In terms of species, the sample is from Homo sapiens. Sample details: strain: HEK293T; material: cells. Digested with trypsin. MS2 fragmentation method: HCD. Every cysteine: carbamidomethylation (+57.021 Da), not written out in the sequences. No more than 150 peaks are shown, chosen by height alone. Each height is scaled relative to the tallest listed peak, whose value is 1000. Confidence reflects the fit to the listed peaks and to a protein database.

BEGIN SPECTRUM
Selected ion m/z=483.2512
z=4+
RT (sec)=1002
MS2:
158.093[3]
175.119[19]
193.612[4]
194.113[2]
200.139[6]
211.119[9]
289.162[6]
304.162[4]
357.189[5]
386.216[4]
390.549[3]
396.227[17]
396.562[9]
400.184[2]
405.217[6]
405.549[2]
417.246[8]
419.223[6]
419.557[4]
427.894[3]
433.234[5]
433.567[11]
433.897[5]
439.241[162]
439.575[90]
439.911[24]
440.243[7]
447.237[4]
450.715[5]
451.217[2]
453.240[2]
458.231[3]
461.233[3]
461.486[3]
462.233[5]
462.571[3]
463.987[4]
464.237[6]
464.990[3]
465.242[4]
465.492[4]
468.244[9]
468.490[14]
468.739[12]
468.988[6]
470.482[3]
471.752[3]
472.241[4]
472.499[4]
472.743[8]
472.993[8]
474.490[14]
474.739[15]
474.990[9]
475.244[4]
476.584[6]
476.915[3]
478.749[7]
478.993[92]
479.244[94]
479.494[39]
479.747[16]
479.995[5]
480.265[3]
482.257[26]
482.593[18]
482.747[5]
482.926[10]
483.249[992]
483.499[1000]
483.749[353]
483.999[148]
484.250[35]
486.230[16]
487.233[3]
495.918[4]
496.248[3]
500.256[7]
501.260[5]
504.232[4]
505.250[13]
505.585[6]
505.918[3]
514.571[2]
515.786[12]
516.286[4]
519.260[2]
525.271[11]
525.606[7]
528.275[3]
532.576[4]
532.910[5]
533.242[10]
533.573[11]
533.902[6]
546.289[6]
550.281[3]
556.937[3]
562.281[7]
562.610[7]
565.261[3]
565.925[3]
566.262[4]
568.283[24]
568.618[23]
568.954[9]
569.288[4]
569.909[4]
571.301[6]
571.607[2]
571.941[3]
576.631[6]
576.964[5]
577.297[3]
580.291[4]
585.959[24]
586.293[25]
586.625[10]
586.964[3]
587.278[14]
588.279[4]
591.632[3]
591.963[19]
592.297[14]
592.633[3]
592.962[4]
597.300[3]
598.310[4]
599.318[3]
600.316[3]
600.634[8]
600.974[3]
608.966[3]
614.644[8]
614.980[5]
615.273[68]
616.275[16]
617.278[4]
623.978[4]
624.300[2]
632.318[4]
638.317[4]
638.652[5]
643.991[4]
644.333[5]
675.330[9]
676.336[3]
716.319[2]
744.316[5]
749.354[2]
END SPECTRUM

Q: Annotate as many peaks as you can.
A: y1-NH3 at 158.093; y1 at 175.119; int. AK at 200.139; b2-NH3 at 211.119; y2 at 304.162; b3 at 357.189; y9³⁺ at 396.227; y9³⁺ isotope at 396.562; y3 at 417.246; b10³⁺ at 419.223; b10³⁺ isotope at 419.557; y10³⁺ at 439.241; y10³⁺ isotope at 439.575; y10³⁺ 2nd isotope at 439.911; y10³⁺ 3rd isotope at 440.243; b7²⁺ at 450.715; b7²⁺ isotope at 451.217; b11³⁺ at 462.233; b11³⁺ isotope at 462.571; y14⁴⁺ at 465.492; y7-NH3²⁺ at 471.752; precursor-H2O⁴⁺ at 478.749; precursor-NH3⁴⁺ at 478.993; precursor-NH3⁴⁺ isotope at 479.244; precursor-NH3⁴⁺ 2nd isotope at 479.494; precursor-NH3⁴⁺ 3rd isotope at 479.747; y7²⁺ at 480.265; precursor⁴⁺ at 483.249; precursor⁴⁺ isotope at 483.499; precursor⁴⁺ 2nd isotope at 483.749; precursor⁴⁺ 3rd isotope at 483.999; b4 at 486.230; b4 isotope at 487.233; b12³⁺ at 505.250; b12³⁺ isotope at 505.585; b12³⁺ 2nd isotope at 505.918; y8²⁺ at 515.786; y8²⁺ isotope at 516.286; y12³⁺ at 525.271; y12³⁺ isotope at 525.606; y4-H2O at 528.275; y4 at 546.289; b9²⁺ at 550.281; y13³⁺ at 568.283; y13³⁺ isotope at 568.618; y13³⁺ 2nd isotope at 568.954; y13³⁺ 3rd isotope at 569.288; b14³⁺ at 585.959; b14³⁺ isotope at 586.293; b14³⁺ 2nd isotope at 586.625; b14³⁺ 3rd isotope at 586.964; a5 at 587.278; a5 isotope at 588.279; b5 at 615.273; b5 isotope at 616.275; b5 2nd isotope at 617.278; y5 at 675.330; y5 isotope at 676.336; a6 at 716.319; b6 at 744.316

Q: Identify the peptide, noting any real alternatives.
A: AREEEERAKREELER
Conf.: confident